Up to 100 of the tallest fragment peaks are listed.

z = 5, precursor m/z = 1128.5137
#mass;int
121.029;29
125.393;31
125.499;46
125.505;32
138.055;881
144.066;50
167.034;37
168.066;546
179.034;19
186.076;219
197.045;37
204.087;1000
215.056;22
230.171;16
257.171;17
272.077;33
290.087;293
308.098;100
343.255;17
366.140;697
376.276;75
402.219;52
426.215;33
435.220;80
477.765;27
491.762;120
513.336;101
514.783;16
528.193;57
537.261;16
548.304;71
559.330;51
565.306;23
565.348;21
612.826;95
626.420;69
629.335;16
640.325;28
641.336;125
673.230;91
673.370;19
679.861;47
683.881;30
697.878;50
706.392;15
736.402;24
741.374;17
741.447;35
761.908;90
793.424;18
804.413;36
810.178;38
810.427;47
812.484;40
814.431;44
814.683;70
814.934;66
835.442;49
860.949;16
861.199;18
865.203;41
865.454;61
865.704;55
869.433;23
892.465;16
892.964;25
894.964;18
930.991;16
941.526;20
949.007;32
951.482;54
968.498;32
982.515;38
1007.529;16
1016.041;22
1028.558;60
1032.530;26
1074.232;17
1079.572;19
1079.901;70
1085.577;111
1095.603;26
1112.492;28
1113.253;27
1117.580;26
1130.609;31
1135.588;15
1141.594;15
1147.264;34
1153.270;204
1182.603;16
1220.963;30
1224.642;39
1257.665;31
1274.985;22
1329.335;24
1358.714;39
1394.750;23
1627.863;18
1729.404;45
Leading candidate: (+229.16)-GDTHTQILEGLQFNLTQTSEADIHK(+229.16) carrying about 2384 Da of N-glycan of unsettled composition
Conf.: 0.90
Also possible: none close
Precursor neutral mass: 5637.532 Da
Peak identities: HexNAc fragment oxonium at 138.055 | HexNAc fragment oxonium at 144.066 | HexNAc-2H2O oxonium at 168.066 | HexNAc-H2O oxonium at 186.076 | HexNAc oxonium at 204.087 | whole tag at 230.171 | y2^2+ at 257.171 | HexHexNAc oxonium at 366.140 | y1 at 376.276 | b2 at 402.219 | b6-18^2+ at 426.215 | b6^2+ at 435.220 | b7^2+ at 491.762 | y2 at 513.336 | y7^2+ at 514.783 | Hex2HexNAc oxonium at 528.193 | b8^2+ at 548.304 | y8^2+ at 565.306 | b9^2+ at 612.826 | y3 at 626.420 | y9^2+ at 629.335 | b4 at 640.325 | b10^2+ at 641.336 | y10^2+ at 679.861 | b11^2+ at 697.878 | y11^2+ at 736.402 | b5 at 741.374 | y4 at 741.447 | b12^2+ at 761.908 | y12^2+ at 793.424 | y5 at 812.484 | Y0^4+ at 814.431 | Y0^4+ M+1 at 814.683 | Y0^4+ M+2 at 814.934 | b13^2+ at 835.442 | Y1^4+ at 865.203 | Y1^4+ M+1 at 865.454 | Y1^4+ M+2 at 865.704 | b6 at 869.433 | b14^2+ at 892.465 | b14^2+ M+1 at 892.964 | y14^2+ at 930.991 | y6 at 941.526 | b15^2+ at 949.007 | b7 at 982.515 | y16-17^2+ at 1007.529 | y16^2+ at 1016.041 | y7 at 1028.558 | Y0^3+ at 1085.577 | b8 at 1095.603 | Y1^3+ at 1153.270 | Y2^3+ at 1220.963 | b9 at 1224.642 | y9 at 1257.665 | Y3^3+ at 1274.985 | y10 at 1358.714 | b11 at 1394.750 | Y0^2+ at 1627.863 | Y1^2+ at 1729.404

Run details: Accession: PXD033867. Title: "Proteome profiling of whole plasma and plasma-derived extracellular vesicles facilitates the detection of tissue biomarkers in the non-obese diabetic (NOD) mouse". Biological source: Mus musculus. Conditions of this sample: strain: NOD; fraction: HiRIEF fraction 01. The proteins were cleaved with trypsin. Instrument: Q Exactive HF, HCD.